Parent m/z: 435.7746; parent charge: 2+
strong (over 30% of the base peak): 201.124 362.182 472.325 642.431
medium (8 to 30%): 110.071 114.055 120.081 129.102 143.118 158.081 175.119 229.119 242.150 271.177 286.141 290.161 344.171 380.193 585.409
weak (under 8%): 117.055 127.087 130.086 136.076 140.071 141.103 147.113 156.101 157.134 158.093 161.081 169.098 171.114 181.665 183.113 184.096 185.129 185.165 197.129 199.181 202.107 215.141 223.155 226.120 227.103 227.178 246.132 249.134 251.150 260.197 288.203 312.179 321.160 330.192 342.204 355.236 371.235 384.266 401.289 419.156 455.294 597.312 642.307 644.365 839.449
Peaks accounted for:
mz,ion
201.124,a2
642.431,y6
472.325,y4
175.119,y1
229.119,b2
286.141,b3
271.177,y2-NH3
242.150,int. GIA
585.409,y5
143.118,int. LG-CO
401.289,y3
157.134,int. IA-CO
288.203,y2
185.129,int. IA
355.236,int. LGIA
171.114,int. LG
199.181,int. IL-CO
384.266,y3-NH3
455.294,y4-NH3
158.093,y1-NH3
227.178,int. IL
Ranked matches:
- DLGIAILR (near certain)
Modified residues: none | Molecular formula: C39H71N11O11 | Precursor error: +1.4 ppm | Matched intensity: 50% | Source protein: Carbamoyl phosphate synthase large chain (carB, P9WPK3) | Residues: 271-278 | Neutral mass: 869.535 Da | Residues the ladder does not order: D1-L2

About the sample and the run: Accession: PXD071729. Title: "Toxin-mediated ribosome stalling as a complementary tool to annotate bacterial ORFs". The sample material stems from Mycobacterium tuberculosis H37Rv. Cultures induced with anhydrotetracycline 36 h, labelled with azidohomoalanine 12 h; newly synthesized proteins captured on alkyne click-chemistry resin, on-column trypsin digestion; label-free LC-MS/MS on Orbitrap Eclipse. The proteins were cleaved with trypsin. The spectra were recorded on Orbitrap Eclipse.